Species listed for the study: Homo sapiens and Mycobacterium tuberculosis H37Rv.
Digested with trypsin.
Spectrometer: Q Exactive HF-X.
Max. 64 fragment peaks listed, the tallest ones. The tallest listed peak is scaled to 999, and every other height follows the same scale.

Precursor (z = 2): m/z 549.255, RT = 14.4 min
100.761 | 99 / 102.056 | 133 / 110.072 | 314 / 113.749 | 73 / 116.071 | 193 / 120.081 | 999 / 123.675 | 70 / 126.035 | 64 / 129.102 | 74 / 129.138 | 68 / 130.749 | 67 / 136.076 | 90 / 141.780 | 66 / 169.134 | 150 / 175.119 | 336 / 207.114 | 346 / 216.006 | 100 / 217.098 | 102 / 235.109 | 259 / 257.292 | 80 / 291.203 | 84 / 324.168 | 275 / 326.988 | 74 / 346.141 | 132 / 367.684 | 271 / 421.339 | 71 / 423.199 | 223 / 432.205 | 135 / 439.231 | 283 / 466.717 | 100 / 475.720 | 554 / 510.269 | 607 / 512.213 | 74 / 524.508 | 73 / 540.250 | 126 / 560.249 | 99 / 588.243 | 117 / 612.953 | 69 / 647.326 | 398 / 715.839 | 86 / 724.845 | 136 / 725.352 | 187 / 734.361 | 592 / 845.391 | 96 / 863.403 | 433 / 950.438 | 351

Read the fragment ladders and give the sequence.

Neutral precursor mass: 1096.495 Da, from m/z 549.255 at charge 2+.

The y series goes from the C-terminus, and its starting value is water plus a proton (19.018):
y1 175.119: +156.101 = R
y3 439.231: +264.112 = possibly T + Y (order not shown)
y4 510.269: +71.038 = A
y5 647.326: +137.057 = H
y6 734.361: +87.035 = S
y7 863.403: +129.042 = E
y8 950.438: +87.035 = S
Subtracting the last y ion from MH+: 147.06 = F

From the N-terminus, the b series, with one proton (1.007) as its origin:
b2 235.109: +234.102 = possibly A + Y, or F + S, or H + P (order not shown)
b? 588.243: +353.134 = a stretch of undetermined residues

Putting the steps together: FSESHA{264.112}R. This is not a full sequence.

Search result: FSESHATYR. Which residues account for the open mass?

264.112 = TY (calculated 264.111)
Peptide mass: 1096.494 Da (calculated).

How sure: 99%
Marked peaks:
y1+ +R 175.119
y3+ +TY 439.231
y4+ +A 510.269
y5+ +H 647.326
y5++ 324.168
y6+ +S 734.361
y6++ 367.684
y7+ +E 863.403
y7++ 432.205
y8+ +S 950.438
y8++ 475.720
b2+ +FS 235.109
b5+ +ESH 588.243
y7-H2O+ 845.391
y7-H2O++ 423.199
y8-H2O++ 466.717
b2-H2O+ 217.098
b3-H2O+ 346.141
a2+ 207.114
a5+ 560.249
precursor-H2O++ 540.250
imm(E) 102.056
imm(H) 110.072
imm(F) 120.081
imm(Y) 136.076